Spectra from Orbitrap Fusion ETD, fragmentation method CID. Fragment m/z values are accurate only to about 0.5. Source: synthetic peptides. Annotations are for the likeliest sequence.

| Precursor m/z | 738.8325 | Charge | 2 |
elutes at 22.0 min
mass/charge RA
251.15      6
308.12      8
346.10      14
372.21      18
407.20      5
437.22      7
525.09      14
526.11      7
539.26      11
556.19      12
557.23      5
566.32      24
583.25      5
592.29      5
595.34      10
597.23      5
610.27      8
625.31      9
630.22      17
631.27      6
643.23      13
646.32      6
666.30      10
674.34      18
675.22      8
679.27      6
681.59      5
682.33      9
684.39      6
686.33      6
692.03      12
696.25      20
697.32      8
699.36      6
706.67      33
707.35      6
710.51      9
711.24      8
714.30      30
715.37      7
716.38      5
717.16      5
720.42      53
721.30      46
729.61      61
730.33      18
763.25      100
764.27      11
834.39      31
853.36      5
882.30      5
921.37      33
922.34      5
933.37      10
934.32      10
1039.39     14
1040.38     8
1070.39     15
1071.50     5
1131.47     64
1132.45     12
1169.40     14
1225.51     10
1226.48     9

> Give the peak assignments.
346.10 b3, 437.22 y3, 539.26 b5-NH3, 556.19 b5, 557.23 b5 13C, 566.32 y11++, 595.34 y5, 625.31 b6-H2O, 643.23 b6, 646.32 y12++, 666.30 y6, 686.33 a7, 696.25 b7-H2O, 697.32 b7-H2O 13C, 710.51 y13++, 714.30 b7, 715.37 b7 13C, 729.61 precursor-H2O++, 763.25 y7, 764.27 y7 13C, 834.39 y8, 882.30 b9, 921.37 y9, 1131.47 y11, 1132.45 y11 13C, 1169.40 b12-H2O

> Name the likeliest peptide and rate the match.
GQC(cam)PLSAPAGTM(ox)DR 99%

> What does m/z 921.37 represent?
It is y9 at m/z 921.37: the last 9 residues (SAPAGTMDR), charge 1+.

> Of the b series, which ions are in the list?
b3, b5, b6, b7 and b9.

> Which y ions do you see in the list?
y3, y5, y6, y7, y8, y9, y11, y12 and y13.